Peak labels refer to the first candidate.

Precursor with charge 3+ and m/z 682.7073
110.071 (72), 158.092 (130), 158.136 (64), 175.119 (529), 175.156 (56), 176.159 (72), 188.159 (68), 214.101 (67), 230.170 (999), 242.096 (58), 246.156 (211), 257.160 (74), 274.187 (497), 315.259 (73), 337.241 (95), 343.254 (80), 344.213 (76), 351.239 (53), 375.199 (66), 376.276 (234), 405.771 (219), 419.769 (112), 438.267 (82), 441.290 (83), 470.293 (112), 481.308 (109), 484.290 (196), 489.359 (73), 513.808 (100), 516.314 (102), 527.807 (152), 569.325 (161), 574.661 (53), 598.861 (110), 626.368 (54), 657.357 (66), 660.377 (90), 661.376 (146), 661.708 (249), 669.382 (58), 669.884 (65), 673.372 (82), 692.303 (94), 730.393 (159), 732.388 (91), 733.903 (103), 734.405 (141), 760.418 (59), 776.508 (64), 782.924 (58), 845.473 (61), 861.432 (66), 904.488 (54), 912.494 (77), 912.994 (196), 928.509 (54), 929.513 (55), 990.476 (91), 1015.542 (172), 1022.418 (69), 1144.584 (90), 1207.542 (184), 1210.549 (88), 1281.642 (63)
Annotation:
mz,ion
175.119,y1
274.187,y2
516.314,y4
732.388,y6
845.473,y7
344.213,b1
351.239,b2++
419.769,b3++
484.290,b4++
527.807,b5++
158.092,y1-NH3
257.160,y2-NH3
928.509,y8-CH4SO
1015.542,y9-CH4SO
1144.584,y10-CH4SO
1281.642,y11-CH4SO
661.376,p-CH4SO+++
110.071,imm(H)
230.170,cleaved tag
661.708,p-CH4SO+++ isotope
929.513,y8-CH4SO isotope
Best match: (+229.16)-NK(+229.16)HESM(+15.99)ISELEVR
Estimated confidence: 99%
Could also be: none found
Modifications: a TMT 6/10/11-plex tag on the N-terminus, a TMT 6/10/11-plex tag on K2 and oxidation on M6
Calculated mass: 2045.0981 Da
Precursor error: +1.0 ppm
Explained intensity: 49%
Cleavages seen: 10 of 12
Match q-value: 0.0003
Residues the ladder does not order: S8-E9, L10-E11
Probable co-eluting peptide: (+229.16)-LNSEGMEEAR/2 at m/z 682.84, with y2 246.156, y3 375.199, b4 673.372, y6 692.303, b5 730.393, b6 861.432, b7 990.476, y9 1022.418

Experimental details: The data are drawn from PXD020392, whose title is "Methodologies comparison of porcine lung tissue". The sample was taken from Sus scrofa domesticus. The peptides result from digestion with trypsin. Setup: Orbitrap Fusion Lumos, HCD.